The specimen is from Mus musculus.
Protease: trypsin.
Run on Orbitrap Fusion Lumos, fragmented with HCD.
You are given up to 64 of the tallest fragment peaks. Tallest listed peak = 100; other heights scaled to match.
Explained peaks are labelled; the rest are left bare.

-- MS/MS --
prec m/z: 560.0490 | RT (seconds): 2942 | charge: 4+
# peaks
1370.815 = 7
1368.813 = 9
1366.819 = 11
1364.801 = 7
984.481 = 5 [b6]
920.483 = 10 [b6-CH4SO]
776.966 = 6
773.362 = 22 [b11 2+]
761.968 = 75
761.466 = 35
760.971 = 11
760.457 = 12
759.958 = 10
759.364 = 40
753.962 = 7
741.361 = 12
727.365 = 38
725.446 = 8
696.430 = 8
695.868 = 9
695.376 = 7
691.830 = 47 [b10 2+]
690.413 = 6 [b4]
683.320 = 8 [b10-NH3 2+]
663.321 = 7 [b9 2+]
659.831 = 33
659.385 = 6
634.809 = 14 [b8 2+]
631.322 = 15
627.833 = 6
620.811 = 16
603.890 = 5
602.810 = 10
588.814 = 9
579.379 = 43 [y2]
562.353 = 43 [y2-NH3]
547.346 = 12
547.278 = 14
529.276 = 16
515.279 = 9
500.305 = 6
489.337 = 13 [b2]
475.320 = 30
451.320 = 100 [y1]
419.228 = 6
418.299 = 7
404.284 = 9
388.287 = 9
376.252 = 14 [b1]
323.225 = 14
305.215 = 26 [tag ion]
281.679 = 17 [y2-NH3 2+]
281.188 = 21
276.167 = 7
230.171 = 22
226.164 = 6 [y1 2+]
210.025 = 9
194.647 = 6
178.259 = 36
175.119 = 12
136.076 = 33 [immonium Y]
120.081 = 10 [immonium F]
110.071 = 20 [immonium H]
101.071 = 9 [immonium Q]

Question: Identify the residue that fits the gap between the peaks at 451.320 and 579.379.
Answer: The gap equals 128.059 and corresponds to glutamine (Q), which has a residue mass of 128.059.

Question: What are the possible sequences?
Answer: [TMTpro]-ALSNM[Oxidation]M[Oxidation]HFGGYIQK[TMTpro] [99%]

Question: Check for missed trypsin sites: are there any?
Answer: None present.